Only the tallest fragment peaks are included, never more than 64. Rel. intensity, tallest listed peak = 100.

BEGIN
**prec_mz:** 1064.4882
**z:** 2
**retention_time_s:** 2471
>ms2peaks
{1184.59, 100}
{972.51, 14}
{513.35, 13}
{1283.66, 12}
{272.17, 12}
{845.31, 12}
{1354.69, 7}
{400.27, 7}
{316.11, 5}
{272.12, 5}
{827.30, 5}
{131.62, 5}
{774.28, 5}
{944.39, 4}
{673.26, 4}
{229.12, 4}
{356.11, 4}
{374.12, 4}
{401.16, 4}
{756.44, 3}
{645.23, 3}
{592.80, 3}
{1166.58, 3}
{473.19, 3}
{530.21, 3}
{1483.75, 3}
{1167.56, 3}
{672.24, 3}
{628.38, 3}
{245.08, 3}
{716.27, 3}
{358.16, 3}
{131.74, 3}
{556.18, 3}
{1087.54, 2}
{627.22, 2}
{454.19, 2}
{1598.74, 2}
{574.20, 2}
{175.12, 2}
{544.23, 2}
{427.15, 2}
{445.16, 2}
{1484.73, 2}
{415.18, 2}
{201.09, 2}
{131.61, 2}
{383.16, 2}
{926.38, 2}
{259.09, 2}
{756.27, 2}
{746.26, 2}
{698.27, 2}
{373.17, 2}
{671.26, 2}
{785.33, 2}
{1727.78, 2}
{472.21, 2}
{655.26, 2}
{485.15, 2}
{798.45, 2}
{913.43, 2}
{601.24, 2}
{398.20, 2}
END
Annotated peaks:
y1 +R: 175.12
y2 +P: 272.17
y3 +K: 400.27
y4 +I: 513.35
y5 +D: 628.38
y6 +Q: 756.44
y8 +SE: 972.51
y9 +D: 1087.54
y10 +P: 1184.59
y10^2+: 592.80
y11 +V: 1283.66
y12 +A: 1354.69
y13 +E: 1483.75
b3 +GDV: 272.12
b4 +E: 401.16
b5 +E: 530.21
b6 +D: 645.23
b7 +E: 774.28
b8 +A: 845.31
b9 +V: 944.39
y10-H2O: 1166.58
y10-NH3: 1167.56
b4-H2O: 383.16
b6-H2O: 627.22
b7-H2O: 756.27
b8-H2O: 827.30
b9-H2O: 926.38
a4: 373.17
internal EA: 201.09
internal VE: 229.12
internal ED: 245.08
internal EE: 259.09
internal DEA: 316.11
internal EED-H2O: 356.11
internal VEE: 358.16
internal EED: 374.12
internal DEAV: 415.18
internal EDEA: 445.16
internal DVEE: 473.19
internal PDSEQD: 672.24
Sequences that fit:
#1 GDVEEDEAVPDSEQDIKPR	confident, 99%
PTMs: none | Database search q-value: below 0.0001 | Protein's organism: Homo sapiens | Residues the ladder does not order: G1-V3, S12-E13

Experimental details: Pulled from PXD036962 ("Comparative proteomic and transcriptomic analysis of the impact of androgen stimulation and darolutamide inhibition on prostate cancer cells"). Sample from Homo sapiens. The sample: strain: VCaP; material: prostate cancer cell line. The protein sample was treated with trypsin for digestion. Measured on Q Exactive Plus (HCD).